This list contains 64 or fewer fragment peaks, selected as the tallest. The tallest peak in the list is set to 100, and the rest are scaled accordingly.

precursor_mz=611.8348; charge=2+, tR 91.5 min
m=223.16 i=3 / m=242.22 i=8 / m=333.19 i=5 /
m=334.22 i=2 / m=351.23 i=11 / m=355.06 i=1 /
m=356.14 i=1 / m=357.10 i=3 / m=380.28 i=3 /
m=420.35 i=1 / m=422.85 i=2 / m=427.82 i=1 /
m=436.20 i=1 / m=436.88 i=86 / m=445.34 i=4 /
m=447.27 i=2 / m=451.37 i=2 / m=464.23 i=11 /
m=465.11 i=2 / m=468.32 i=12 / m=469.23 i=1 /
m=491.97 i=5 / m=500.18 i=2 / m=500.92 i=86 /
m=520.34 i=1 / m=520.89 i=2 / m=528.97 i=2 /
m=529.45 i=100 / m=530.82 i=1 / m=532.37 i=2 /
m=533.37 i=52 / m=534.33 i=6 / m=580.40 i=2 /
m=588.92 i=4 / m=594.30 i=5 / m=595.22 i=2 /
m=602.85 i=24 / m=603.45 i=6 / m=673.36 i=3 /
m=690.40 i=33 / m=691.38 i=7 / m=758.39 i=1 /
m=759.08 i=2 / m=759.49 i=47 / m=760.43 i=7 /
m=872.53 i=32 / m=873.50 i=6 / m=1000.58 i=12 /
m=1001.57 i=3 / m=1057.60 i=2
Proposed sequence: [TMTpro]-DIPELQGF
Probability: 99%
Competing matches: -
Modified residues: a TMTpro tag on the N-terminus | Molecular formula: C50[13C]7H88N10[15N]2O17 | Error: -1.3 ppm | Intensity explained: 43% | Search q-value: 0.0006 | Organism: Homo sapiens | Precursor neutral mass: 1221.655 Da
Assignments: 223.16 -> y2, 351.23 -> y3, 464.23 -> y4, 690.40 -> y6, 533.37 -> b2, 759.49 -> b4, 872.53 -> b5, 1000.58 -> b6, 1057.60 -> b7, 333.19 -> y3-H2O, 447.27 -> y4-NH3, 673.36 -> y6-NH3, 602.85 -> p-H2O++, 465.11 -> y4 M+1, 534.33 -> b2 M+1, 691.38 -> y6 M+1, 760.43 -> b4 M+1, 873.50 -> b5 M+1, 1001.57 -> b6 M+1

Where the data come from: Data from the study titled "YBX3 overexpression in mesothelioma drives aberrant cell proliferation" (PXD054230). The biological material was derived from Homo sapiens. Experimental condition: material: cultured cells; mixed conditions: mesothelioma patient-derived cell lines 7T, 8T, 13T and healthy primary control cells. Enzyme: trypsin. Spectra were acquired by CID fragmentation; the instrument was Orbitrap Fusion Lumos. Expect fragment mass errors of up to 0.5 m/z.